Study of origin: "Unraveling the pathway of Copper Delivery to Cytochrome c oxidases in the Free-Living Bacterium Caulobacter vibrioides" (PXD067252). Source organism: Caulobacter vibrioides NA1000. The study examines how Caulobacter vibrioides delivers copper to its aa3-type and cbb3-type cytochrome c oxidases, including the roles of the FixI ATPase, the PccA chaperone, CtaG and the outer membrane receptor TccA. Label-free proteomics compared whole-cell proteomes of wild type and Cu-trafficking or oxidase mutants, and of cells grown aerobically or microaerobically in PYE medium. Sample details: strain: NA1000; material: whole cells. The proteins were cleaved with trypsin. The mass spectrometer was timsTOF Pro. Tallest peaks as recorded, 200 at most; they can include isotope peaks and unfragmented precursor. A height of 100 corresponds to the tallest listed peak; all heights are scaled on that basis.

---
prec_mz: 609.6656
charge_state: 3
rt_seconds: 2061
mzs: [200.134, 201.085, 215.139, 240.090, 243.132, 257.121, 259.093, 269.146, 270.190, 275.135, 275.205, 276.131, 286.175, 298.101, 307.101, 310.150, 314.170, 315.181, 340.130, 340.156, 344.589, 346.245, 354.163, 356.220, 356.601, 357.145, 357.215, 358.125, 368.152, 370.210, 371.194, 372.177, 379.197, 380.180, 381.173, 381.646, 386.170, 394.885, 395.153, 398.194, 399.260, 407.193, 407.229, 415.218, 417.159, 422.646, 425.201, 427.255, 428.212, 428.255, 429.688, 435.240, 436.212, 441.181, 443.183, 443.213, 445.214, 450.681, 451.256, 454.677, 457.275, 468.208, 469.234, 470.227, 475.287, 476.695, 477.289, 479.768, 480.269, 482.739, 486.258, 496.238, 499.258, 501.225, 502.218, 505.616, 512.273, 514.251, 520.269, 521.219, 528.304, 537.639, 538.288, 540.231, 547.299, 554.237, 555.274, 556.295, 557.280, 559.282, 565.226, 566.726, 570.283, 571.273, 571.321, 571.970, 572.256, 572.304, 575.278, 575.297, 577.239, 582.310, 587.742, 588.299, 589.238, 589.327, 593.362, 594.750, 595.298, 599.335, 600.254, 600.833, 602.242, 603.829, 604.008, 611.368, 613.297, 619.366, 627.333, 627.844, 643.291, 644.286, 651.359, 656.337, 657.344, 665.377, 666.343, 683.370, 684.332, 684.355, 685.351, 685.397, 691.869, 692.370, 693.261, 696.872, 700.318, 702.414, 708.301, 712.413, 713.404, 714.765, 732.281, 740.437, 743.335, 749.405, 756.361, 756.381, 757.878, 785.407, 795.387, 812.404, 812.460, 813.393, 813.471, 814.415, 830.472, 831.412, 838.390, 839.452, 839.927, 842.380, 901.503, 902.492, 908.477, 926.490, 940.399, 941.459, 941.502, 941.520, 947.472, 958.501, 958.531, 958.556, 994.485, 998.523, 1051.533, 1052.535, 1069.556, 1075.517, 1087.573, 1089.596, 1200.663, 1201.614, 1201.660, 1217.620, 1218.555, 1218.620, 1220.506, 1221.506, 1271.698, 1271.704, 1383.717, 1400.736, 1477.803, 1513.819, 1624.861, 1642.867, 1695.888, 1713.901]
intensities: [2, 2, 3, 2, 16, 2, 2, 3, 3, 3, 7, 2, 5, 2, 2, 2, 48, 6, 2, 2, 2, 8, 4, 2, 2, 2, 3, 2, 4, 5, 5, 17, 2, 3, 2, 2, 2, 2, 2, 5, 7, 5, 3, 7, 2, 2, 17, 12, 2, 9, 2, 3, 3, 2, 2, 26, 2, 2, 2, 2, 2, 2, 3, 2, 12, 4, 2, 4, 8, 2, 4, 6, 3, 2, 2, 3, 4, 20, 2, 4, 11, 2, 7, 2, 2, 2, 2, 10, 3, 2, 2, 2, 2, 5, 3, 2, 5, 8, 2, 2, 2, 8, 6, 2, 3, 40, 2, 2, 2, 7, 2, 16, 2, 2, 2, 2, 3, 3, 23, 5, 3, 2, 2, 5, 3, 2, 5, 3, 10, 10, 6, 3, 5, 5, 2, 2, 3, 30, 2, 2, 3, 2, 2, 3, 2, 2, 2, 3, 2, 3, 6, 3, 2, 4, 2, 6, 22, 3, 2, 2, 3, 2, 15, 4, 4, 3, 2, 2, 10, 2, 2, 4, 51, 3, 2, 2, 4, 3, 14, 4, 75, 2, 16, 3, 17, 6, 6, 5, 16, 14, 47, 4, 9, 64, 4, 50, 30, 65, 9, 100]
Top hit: IAELEALEGAQINEAKK
Assignment confidence: near certain
PTMs: none; Chemical formula: C79H135N21O28; Calculated mass: 1825.9785 Da; Bonds covered: 15 of 16; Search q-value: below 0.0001; From protein: Tyrosine--tRNA ligase (tyrS, B8GWL9); Protein positions: 287-303; Species: Caulobacter vibrioides; Measured neutral mass: 1825.975 Da
Ions assigned:
| m/z | ion |
|---|---|
| 1713.901 | y(16)+ |
| 1087.573 | y(10)+ |
| 1642.867 | y(15)+ |
| 1400.736 | y(13)+ |
| 958.531 | y(9)+ |
| 1513.819 | y(14)+ |
| 314.170 | b(3)+ |
| 1271.698 | y(12)+ |
| 589.327 | y(5)+ |
| 702.414 | y(6)+ |
| 1624.861 | y(15)-H2O+ |
| 443.213 | AELE internal |
| 627.333 | b(6)+ |
| 830.472 | y(7)+ |
| 1201.660 | y(11)+ isotope |
| 372.177 | ELE internal |
| 1200.663 | y(11)+ |
| 600.833 | y(11)++ |
| 243.132 | EL internal |
| 901.503 | y(8)+ |
| 1069.556 | y(10)-H2O+ |
| 475.287 | y(4)+ |
| 427.255 | b(4)+ |
| 528.304 | a(5)+ |
| 556.295 | b(5)+ |
| 941.502 | y(9)-NH3+ |
| 1383.717 | y(13)-NH3+ |
| 1695.888 | y(16)-H2O+ |
| 346.245 | y(3)+ |
| 572.304 | y(5)-NH3+ |
| 538.288 | b(5)-H2O+ |
| 599.335 | a(6)+ |
| 275.205 | y(2)+ |
| 399.260 | a(4)+ |
| 286.175 | a(3)+ |
| 627.844 | y(12)-NH3++ |
| 370.210 | GAQI internal |
| 692.370 | y(13)-H2O++ isotope |
| 371.194 | ALEG internal |
| 691.869 | y(13)-H2O++ |
| 354.163 | ELE-H2O internal |
| 479.768 | y(9)++ |
| 908.477 | b(9)-H2O+ |
| 407.229 | y(7)-NH3++ |
| 685.397 | y(6)-NH3+ |
| 215.139 | EL-CO internal |
| 926.490 | b(9)+ |
| 571.321 | y(5)-H2O+ |
| 201.085 | AE internal |
| 813.471 | y(7)-H2O+ isotope |
| 812.460 | y(7)-H2O+ |
| 428.212 | INEA internal |
| 451.256 | y(8)++ |
| 457.275 | y(4)-H2O+ |
| 386.170 | EGAQ internal |
| 571.970 | y(16)+++ |